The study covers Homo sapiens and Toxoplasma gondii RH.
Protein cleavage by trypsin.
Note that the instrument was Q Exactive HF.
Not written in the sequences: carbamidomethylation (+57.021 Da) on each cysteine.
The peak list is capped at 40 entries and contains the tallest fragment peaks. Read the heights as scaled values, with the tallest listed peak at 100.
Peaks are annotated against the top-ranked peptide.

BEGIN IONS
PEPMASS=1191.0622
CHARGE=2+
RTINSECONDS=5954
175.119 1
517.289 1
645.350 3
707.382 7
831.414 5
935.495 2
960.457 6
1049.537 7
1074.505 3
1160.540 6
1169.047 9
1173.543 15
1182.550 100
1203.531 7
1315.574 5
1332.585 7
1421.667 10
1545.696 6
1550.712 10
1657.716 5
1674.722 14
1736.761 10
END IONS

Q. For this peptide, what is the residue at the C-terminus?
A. Arginine, written R.

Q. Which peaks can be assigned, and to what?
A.
175.119	y1 +R
707.382	y6
935.495	y8 +VE
1049.537	y9 +N
1421.667	y12 +NEE
1550.712	y13 +E
1736.761	y15 +GE
517.289	b4
645.350	b5 +Q
831.414	b7 +GE
960.457	b8 +E
1074.505	b9 +N
1203.531	b10 +E
1332.585	b11 +E
1545.696	b13 +NV
1674.722	b14 +E
1315.574	b11-NH3
1657.716	b14-NH3
1182.550	prec-NH3²⁺

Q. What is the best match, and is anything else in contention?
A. RNFVQGEENEENVEQTFGVR (almost certain)

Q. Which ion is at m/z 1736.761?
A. mz=1736.761; ion=y15; description=the last 15 residues (GEENEENVEQTFGVR), charge 1+

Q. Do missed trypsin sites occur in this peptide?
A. No cut occurred after R1, so the count is 1.